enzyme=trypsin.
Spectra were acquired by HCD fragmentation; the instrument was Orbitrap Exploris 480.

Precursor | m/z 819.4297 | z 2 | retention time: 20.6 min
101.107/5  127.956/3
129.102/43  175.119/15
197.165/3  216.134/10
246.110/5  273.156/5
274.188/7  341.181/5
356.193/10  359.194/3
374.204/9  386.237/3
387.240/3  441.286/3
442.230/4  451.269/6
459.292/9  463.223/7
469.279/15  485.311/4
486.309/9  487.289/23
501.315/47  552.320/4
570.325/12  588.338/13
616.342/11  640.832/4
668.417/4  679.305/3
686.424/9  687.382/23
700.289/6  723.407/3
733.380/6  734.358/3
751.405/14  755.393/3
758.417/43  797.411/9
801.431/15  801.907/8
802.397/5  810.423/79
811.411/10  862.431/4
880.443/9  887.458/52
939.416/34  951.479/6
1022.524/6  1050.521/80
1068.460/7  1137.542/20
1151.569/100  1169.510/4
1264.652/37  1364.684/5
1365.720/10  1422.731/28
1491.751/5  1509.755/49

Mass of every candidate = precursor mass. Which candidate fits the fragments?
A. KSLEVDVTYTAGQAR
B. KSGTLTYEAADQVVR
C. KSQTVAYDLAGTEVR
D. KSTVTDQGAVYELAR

KSGTLTYEAADQVVR, labeled B. A count of matched b and y ions gives 6 for A, 24 for B, 7 for C and 5 for D.

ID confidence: very strong
Marked peaks:
175.119 → y1+
274.188 → y2+
501.315 → y4+
616.342 → y5+
687.382 → y6+
758.417 → y7+
887.458 → y8+
1050.521 → y9+
1151.569 → y10+
1264.652 → y11+
1365.720 → y12+
1422.731 → y13+
1509.755 → y14+
216.134 → b2+
273.156 → b3+
374.204 → b4+
487.289 → b5+
588.338 → b6+
751.405 → b7+
880.443 → b8+
951.479 → b9+
1022.524 → b10+
1137.542 → b11+
1364.684 → b13+
1491.751 → y14-H2O+
356.193 → b4-H2O+
469.279 → b5-H2O+
570.325 → b6-H2O+
733.380 → b7-H2O+
862.431 → b8-H2O+
101.107 → a1+
459.292 → a5+
723.407 → a7+
810.423 → precursor-H2O++
246.110 → int SGT
359.194 → int SGTL
442.230 → int DQVV